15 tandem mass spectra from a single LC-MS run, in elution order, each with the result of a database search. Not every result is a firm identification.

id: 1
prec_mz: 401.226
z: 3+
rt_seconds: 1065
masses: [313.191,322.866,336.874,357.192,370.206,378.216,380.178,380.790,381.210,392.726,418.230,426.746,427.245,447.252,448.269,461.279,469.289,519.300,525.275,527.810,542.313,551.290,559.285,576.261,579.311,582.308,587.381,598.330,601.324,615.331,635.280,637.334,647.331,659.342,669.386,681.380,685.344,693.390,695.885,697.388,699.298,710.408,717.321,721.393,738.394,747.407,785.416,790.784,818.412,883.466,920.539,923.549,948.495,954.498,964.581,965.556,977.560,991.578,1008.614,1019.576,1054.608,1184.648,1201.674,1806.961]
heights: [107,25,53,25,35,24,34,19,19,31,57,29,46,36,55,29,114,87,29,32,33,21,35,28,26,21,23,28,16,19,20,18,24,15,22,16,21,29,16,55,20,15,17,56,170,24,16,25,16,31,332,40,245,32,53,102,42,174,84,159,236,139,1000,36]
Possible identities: unidentified

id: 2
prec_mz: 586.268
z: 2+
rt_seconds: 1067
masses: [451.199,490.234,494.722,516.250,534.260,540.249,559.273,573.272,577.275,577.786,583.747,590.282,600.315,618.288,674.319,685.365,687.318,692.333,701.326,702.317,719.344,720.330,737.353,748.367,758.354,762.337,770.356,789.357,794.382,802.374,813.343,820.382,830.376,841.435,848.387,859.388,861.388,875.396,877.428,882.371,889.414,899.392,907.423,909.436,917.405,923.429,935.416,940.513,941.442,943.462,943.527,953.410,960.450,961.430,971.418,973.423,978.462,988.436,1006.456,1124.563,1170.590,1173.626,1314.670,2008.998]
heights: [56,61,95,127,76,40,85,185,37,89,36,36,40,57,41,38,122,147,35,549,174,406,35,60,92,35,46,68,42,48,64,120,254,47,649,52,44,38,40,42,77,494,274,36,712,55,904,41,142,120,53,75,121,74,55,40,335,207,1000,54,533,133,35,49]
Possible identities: {"ETFRGEQSAF": 0.99}
Monoisotopic mass: 1170.5306 Da | Explained intensity: 64% | Protein match: Trafficking protein particle complex subunit 14 (TRAPPC14, Q8WVR3)
Fragment annotation: 490.234 internal-FRGE; 494.722 b9-H2O²⁺; 516.250 b4-H2O; 534.260 b4; 573.272 b5-H2O; 577.275 precursor-H2O²⁺; 692.333 a6; 702.317 b6-H2O; 720.330 b6; 794.382 y7; 820.382 a7; 830.376 b7-H2O; 848.387 b7; 907.423 a8; 917.405 b8-H2O; 923.429 y8-H2O; 935.416 b8; 941.442 y8; 978.462 a9; 988.436 b9-H2O; 1006.456 b9

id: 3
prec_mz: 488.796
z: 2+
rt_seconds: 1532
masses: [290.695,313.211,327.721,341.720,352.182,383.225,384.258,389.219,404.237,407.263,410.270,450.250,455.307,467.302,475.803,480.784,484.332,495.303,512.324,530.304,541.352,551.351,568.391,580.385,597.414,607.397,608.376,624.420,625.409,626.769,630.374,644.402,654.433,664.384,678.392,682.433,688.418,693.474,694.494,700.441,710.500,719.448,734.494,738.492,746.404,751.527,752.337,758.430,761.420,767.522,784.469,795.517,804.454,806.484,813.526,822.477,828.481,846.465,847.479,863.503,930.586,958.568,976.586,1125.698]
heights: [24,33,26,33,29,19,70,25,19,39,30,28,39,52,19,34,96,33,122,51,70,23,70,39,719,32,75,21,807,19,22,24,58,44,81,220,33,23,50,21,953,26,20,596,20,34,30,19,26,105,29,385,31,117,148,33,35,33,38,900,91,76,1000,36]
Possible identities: {"IGKRGIIGY": 0.99}
Monoisotopic mass: 975.5866 Da | Explained intensity: 76% | Protein match: ATP synthase F(0) complex subunit g, mitochondrial (ATP5MG, O75964)
Fragment annotation: 313.211 b6²⁺; 352.182 y3; 455.307 b4; 484.332 a5; 495.303 b5-NH3; 512.324 b5; 597.414 a6; 607.397 b6-H2O; 608.376 b6-NH3; 625.409 b6; 678.392 y6; 710.500 a7; 738.492 b7; 767.522 a8; 795.517 b8; 806.484 y7; 846.465 y8-NH3; 863.503 y8; 976.586 precursor

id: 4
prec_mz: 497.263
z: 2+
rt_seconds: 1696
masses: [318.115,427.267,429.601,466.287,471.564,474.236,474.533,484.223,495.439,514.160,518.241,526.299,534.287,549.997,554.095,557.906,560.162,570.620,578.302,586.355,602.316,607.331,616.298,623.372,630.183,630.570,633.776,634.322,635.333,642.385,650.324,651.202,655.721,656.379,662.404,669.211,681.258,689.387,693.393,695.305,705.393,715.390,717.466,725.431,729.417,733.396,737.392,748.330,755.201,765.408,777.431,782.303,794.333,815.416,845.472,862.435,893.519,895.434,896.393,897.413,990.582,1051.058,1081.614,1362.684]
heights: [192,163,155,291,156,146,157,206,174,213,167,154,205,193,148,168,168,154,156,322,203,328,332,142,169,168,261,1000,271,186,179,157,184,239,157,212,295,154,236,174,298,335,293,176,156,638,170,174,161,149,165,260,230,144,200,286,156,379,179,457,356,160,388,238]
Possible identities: no peptide assigned

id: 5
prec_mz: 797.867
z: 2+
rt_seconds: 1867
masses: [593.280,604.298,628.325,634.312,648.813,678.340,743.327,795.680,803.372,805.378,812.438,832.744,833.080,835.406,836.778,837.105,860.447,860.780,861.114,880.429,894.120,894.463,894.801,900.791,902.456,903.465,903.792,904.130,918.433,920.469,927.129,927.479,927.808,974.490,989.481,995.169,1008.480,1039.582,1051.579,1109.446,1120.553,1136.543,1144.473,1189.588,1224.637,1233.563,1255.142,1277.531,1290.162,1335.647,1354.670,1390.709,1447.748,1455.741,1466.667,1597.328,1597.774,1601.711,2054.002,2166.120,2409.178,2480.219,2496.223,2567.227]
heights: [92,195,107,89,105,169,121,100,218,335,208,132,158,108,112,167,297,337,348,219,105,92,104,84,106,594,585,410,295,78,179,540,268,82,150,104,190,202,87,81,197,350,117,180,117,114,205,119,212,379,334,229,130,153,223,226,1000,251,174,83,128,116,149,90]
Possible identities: not identified

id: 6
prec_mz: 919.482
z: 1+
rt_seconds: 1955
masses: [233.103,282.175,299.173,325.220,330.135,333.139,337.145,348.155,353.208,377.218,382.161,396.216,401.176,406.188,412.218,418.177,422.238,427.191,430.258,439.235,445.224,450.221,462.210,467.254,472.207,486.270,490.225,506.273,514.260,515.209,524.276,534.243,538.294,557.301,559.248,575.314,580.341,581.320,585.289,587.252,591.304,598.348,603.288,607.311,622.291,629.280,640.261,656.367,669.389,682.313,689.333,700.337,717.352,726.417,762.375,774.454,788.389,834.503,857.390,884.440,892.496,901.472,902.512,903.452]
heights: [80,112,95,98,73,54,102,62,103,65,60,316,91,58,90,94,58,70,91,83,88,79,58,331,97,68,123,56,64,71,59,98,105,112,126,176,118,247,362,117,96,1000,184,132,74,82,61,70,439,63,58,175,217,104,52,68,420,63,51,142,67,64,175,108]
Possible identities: {"YSAPAINAI": 0.95}
Monoisotopic mass: 918.4811 Da | Explained intensity: 42% | Protein match: Oxysterol-binding protein-related protein 3 (OSBPL3, Q9H4L5)
Fragment annotation: 282.175 internal-PAI; 299.173 y3-H2O; 396.216 internal-PAIN; 401.176 b4-H2O; 430.258 y4; 467.254 internal-PAINA; 490.225 b5; 581.320 y6-NH3; 598.348 y6; 669.389 y7; 717.352 b7; 788.389 b8; 901.472 precursor-H2O

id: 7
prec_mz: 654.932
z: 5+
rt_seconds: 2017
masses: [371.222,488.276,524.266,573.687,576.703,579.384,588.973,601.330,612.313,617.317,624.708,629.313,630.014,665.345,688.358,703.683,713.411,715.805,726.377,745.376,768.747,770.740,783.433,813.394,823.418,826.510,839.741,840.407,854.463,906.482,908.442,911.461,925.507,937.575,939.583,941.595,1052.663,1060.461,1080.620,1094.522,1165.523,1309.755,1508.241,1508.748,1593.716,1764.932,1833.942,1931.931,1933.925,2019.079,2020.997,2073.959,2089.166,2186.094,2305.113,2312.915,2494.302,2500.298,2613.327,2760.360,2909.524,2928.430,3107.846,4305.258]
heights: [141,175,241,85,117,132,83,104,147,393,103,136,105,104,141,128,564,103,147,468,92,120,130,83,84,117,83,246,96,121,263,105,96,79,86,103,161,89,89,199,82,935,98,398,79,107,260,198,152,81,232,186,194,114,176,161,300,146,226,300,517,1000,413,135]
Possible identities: no reliable match

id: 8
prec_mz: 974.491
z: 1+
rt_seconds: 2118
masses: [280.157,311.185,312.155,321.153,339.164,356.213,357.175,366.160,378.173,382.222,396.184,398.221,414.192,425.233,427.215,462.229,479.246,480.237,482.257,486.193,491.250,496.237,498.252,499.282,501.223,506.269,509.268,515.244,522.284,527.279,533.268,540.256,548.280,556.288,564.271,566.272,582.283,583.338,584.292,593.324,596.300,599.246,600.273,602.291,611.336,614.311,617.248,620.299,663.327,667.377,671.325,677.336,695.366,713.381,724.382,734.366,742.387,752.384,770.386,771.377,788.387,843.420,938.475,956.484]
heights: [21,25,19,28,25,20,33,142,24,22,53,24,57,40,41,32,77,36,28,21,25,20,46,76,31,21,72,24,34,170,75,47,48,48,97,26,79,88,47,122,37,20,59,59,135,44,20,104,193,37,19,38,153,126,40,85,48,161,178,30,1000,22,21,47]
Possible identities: {"SVPASTGLGW": 0.95}
Monoisotopic mass: 973.4869 Da | Explained intensity: 45% | Protein match: Neurobeachin-like protein 2 (NBEAL2, Q6ZNJ1)
Fragment annotation: 357.175 internal-PAST; 414.192 internal-PASTG; 527.279 internal-PASTGL; 533.268 y5; 582.283 b7-H2O; 602.291 y6-H2O; 620.299 y6; 695.366 b8-H2O; 713.381 b8; 752.384 b9-H2O; 788.387 y8; 956.484 precursor-H2O

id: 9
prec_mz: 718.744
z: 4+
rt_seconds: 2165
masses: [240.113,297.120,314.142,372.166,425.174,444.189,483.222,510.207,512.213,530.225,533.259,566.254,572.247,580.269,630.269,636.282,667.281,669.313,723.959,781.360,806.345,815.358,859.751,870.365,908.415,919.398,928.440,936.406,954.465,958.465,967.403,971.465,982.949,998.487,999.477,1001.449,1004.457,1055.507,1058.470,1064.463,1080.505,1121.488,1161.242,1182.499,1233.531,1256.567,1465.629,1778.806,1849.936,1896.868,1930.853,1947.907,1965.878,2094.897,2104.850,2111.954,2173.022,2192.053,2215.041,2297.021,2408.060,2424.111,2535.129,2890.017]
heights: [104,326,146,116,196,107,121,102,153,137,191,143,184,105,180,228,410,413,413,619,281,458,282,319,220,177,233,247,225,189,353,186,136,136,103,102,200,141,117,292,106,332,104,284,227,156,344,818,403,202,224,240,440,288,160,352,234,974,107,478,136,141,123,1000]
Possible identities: unknown

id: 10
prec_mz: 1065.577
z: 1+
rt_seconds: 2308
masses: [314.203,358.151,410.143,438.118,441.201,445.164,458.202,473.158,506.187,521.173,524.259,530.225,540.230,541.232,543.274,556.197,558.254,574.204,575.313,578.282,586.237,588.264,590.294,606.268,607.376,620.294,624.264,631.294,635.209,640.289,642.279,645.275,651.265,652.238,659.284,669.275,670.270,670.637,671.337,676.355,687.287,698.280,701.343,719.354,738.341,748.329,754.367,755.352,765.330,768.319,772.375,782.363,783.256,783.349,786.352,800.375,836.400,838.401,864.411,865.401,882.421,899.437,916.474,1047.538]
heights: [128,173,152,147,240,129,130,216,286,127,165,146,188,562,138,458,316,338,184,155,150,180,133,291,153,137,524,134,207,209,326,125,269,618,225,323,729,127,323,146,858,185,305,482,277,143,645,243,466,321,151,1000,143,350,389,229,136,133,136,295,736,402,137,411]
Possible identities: {"EVTEFISKL": 0.85, "other": 0.15}
Monoisotopic mass: 1064.5754 Da | Explained intensity: 13% | Protein match: Zinc finger CCHC domain-containing protein 14 (ZCCHC14, Q8WYQ9)
Fragment annotation: 441.201 b4-H2O; 578.282 a5; 588.264 b5-H2O; 606.268 b5; 607.376 y5; 701.343 b6-H2O; 719.354 b6; 916.474 b8-H2O; 1047.538 precursor-H2O

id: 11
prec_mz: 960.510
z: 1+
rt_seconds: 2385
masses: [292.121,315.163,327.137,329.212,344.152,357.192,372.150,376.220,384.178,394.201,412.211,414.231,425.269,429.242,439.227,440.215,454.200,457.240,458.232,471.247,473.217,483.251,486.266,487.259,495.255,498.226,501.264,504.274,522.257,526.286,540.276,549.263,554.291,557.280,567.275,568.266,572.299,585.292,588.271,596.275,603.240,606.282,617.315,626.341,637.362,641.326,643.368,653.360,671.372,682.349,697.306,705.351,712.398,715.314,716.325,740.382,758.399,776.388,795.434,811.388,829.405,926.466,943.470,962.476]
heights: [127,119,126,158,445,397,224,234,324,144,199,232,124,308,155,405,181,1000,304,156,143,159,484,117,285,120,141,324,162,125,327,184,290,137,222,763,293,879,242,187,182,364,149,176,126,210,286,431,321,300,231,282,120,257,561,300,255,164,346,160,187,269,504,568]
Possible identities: {"SAANIQPIF": 0.95}
Monoisotopic mass: 959.5076 Da | Explained intensity: 37% | Protein match: Integrin beta-7 (ITGB7, P26010)
Fragment annotation: 327.137 b4-NH3; 344.152 b4; 376.220 y3; 429.242 a5; 439.227 b5-H2O; 440.215 b5-NH3; 457.240 b5; 486.266 y4-H2O; 487.259 y4-NH3; 504.274 y4; 567.275 b6-H2O; 568.266 b6-NH3; 585.292 b6; 682.349 b7; 795.434 b8; 943.470 precursor-NH3

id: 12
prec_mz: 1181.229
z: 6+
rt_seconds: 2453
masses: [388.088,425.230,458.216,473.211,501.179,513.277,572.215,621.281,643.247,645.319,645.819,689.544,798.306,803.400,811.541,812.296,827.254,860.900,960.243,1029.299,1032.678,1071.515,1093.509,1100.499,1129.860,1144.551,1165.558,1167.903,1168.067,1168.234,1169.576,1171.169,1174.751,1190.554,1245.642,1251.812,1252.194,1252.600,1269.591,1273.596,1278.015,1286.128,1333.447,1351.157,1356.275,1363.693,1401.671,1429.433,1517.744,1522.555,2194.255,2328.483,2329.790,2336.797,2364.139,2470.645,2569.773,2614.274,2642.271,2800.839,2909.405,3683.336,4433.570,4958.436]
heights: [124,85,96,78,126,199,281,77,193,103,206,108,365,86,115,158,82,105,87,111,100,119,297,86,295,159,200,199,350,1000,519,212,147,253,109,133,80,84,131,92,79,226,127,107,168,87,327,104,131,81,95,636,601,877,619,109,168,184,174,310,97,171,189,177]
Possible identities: unassigned

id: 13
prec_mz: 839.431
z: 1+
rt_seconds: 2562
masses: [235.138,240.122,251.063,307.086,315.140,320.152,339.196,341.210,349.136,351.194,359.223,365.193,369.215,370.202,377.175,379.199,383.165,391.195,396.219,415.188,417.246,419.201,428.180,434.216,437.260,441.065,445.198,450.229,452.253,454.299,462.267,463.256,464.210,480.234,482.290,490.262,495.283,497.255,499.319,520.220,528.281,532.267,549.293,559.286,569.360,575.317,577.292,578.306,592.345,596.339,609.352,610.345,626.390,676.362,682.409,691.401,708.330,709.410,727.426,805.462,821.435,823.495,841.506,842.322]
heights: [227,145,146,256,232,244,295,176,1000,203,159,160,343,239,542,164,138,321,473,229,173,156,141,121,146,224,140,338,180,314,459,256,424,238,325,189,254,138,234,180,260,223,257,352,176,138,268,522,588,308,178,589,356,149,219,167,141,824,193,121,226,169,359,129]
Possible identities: {"YVGGISML": 0.95}
Monoisotopic mass: 838.4259 Da | Explained intensity: 18% | Protein match: Heparin cofactor 2 (SERPIND1, P05546)
Fragment annotation: 235.138 a2; 320.152 b3; 377.175 b4; 462.267 a5; 463.256 y4; 490.262 b5; 549.293 a6; 559.286 b6-H2O; 577.292 b6; 676.362 y7; 708.330 b7

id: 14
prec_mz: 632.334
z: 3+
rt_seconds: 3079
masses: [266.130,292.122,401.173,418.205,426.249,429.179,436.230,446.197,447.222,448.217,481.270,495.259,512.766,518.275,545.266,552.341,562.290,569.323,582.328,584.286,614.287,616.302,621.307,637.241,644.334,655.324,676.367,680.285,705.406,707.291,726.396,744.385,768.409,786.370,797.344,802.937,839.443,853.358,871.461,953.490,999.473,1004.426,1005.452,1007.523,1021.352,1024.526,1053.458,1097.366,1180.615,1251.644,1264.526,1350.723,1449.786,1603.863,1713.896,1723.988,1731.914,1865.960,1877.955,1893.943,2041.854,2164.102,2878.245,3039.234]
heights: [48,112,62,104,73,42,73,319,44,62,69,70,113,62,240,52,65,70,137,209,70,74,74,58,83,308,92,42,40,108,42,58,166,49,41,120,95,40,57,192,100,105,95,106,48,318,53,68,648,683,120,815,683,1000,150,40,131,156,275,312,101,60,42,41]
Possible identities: no reliable match

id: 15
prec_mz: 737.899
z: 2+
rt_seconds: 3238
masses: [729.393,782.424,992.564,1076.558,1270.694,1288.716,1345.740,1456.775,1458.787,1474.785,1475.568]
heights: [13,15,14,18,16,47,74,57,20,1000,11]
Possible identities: {"EIRPRFPLFGGW": 0.90}
Monoisotopic mass: 1473.7881 Da | Explained intensity: 90% | Protein match: Dolichyl-diphosphooligosaccharide--protein glycosyltransferase subunit 1 (RPN1, P04843)
Fragment annotation: 729.393 precursor-NH3²⁺; 782.424 b6-NH3; 992.564 b8-NH3; 1076.558 y9; 1270.694 b11; 1345.740 y11; 1474.785 precursor

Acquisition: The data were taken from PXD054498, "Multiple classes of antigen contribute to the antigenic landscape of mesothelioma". The material is from Homo sapiens. Sample conditions: material: pleural effusion cells; clinical group: epithelioid malignant pleural mesothelioma; extract: HLA class I peptides (W6/32 immunoprecipitation). The spectra come from peptides that were not subjected to protease digestion. MS/MS acquired on Bruker Daltonics timsTOF series.